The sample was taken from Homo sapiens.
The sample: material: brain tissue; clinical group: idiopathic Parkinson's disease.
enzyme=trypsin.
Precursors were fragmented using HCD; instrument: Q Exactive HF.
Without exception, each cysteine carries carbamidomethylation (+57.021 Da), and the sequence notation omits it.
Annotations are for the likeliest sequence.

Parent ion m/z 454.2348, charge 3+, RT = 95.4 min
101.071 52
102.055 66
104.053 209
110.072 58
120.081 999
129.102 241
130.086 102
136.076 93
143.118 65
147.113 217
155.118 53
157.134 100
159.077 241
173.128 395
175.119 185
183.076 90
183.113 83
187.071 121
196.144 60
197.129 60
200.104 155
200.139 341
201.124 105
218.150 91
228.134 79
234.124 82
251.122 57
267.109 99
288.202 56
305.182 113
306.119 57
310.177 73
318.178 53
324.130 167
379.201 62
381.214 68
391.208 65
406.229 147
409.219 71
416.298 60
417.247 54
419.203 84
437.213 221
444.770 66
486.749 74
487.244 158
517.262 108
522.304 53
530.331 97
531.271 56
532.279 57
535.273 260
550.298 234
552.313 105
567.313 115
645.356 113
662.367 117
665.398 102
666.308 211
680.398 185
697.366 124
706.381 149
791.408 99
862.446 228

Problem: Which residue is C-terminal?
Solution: Residue: arginine (R).

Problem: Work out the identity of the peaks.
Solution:
175.119  y1 +R
416.298  y3 +LK
662.367  y5 +MD
791.408  y6 +E
862.446  y7 +A
531.271  y9++ +AQ
187.071  b2 +DA
200.139  y3-NH3++
486.749  y8-H2O++
487.244  y8-NH3++
159.077  a2
101.071  Imm-Q
102.055  Imm-E
104.053  Imm-M

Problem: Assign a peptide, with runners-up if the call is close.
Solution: DAIAQAEMDLKR
P(correct): 99%
Next best: none in contention
Probably mixed in: EHGLIFMETSAK/3 at m/z 454.90, with y1 147.113, y2 218.150, b2 267.109, y3 305.182, b3 324.130, y4 406.229, b4 437.213, y5 535.273, b5 550.298, y6 666.308, b6 697.366